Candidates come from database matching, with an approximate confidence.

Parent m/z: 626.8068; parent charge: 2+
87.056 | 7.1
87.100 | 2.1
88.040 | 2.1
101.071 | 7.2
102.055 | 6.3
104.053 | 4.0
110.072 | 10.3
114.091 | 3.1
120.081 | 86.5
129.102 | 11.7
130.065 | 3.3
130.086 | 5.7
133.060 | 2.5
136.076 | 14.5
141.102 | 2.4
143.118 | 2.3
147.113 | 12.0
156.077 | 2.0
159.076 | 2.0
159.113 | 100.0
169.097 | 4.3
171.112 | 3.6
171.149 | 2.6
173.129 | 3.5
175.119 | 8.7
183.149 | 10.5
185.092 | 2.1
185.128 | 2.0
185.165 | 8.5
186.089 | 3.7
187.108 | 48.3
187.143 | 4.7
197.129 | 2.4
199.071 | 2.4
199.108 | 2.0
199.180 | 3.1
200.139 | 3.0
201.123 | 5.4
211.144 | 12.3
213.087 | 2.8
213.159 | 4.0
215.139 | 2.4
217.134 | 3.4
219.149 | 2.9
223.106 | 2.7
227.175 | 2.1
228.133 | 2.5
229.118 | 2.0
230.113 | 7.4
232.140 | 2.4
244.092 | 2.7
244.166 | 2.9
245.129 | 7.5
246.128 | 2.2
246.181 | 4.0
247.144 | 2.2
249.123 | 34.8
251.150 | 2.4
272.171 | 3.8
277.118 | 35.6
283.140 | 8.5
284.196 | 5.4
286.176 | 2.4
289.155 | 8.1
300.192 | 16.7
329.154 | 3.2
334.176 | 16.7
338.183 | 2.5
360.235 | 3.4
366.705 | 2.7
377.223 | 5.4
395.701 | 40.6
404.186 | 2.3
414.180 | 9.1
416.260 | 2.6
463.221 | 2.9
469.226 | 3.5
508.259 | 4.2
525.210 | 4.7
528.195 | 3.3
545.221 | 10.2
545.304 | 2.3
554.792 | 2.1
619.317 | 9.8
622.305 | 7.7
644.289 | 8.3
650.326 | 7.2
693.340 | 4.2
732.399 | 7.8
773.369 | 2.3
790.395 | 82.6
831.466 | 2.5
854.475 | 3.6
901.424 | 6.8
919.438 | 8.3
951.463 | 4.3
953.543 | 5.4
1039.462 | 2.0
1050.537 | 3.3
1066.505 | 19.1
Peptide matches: {"SVFEPANMMVK": "very high, 99%"}
Mods: none
Precursor mass error: -0.1 ppm
Explained intensity: 67%
Protein's organism: Giardia intestinalis
Precursor neutral mass: 1251.599 Da
What each peak is: a(2) at 159.113 | imm(F) at 120.081 | y(7) at 790.395 | b(2) at 187.108 | y(7)²⁺ at 395.701 | internal-FE at 277.118 | internal-FE-CO at 249.123 | y(9) at 1066.505 | b(3) at 334.176 | y(1) at 147.113 | y(1)-H2O at 129.102 | internal-PANMM at 545.221 | internal-PANM at 414.180 | internal-PAN at 283.140 | y(8) at 919.438 | internal-PANMMV at 644.289 | y(5) at 622.305 | imm(N) at 87.056 | y(8)-H2O at 901.424 | imm(E) at 102.055 | y(1)-NH3 at 130.086 | y(3) at 377.223 | b(2)-H2O at 169.097 | y(6) at 693.340 | y(4) at 508.259 | y(2) at 246.181 | imm(M) at 104.053 | internal-AN at 186.089 | internal-VF-CO at 219.149 | b(4) at 463.221 | y(7)-NH3 at 773.369 | internal-VF at 247.144

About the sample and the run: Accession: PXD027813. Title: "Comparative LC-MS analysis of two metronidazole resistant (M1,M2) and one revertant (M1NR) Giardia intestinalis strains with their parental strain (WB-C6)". The sample was prepared from Giardia lamblia ATCC 50803. Experimental condition: material: trophozoite cells; medium: TYI-S-33; strain: WB-C6; genotype: parental, metronidazole sensitive. Protein cleavage by trypsin. Fragmentation was carried out by HCD, with Q Exactive Plus as the instrument.